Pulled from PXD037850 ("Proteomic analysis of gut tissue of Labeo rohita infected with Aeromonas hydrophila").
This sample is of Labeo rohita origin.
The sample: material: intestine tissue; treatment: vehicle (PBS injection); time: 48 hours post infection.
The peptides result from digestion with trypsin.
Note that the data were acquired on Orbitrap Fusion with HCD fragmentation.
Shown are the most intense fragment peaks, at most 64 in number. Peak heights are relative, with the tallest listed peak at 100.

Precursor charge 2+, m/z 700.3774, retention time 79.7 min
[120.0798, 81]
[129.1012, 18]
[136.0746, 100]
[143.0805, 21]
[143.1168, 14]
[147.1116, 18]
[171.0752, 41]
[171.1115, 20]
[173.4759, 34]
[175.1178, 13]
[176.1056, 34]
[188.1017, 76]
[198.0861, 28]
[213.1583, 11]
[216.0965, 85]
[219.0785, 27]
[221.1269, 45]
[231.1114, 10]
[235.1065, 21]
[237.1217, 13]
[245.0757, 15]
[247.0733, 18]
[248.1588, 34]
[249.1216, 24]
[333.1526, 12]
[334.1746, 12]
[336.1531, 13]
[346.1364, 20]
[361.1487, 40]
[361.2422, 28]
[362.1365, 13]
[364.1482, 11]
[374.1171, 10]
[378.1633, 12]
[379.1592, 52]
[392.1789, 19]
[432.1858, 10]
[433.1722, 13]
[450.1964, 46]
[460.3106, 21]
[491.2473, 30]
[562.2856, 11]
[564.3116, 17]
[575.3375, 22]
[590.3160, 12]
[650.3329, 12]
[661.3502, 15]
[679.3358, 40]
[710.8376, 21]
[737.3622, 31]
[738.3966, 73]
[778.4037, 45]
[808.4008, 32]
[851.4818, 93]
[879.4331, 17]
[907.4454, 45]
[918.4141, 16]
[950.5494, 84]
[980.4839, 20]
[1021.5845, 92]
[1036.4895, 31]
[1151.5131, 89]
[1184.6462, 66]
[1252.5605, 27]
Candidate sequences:
  NTYAVLYDVITK	confident, 99%
Order taken from the database: N1-T2
Peak identities: 129.10 = y1-H2O, 136.07 = imm Y, 143.12 = int. AV-CO, 147.11 = y1, 171.11 = int. AV, 188.10 = a2, 198.09 = b2-H2O, 213.16 = int. VL, 216.10 = b2, 235.11 = int. YA, 248.16 = y2, 334.17 = int. YAV, 336.15 = int. TYA, 361.15 = b3-H2O, 361.24 = y3, 362.14 = b3-NH3, 378.16 = int. YDV, 379.16 = b3, 392.18 = int. LYD, 432.19 = b4-H2O, 433.17 = b4-NH3, 450.20 = b4, 460.31 = y4, 491.25 = int. VLYD, 575.34 = y5, 738.40 = y6, 851.48 = y7, 950.55 = y8, 1021.58 = y9, 1184.65 = y10
Probably co-isolated: FTDEEVDELFR/2 at m/z 700.32, with 175.12 = y1, 249.12 = b2, 364.15 = b3, 564.31 = y4, 679.34 = y5, 778.40 = y6, 907.45 = y7, 1036.49 = y8, 1151.51 = y9, 1252.56 = y10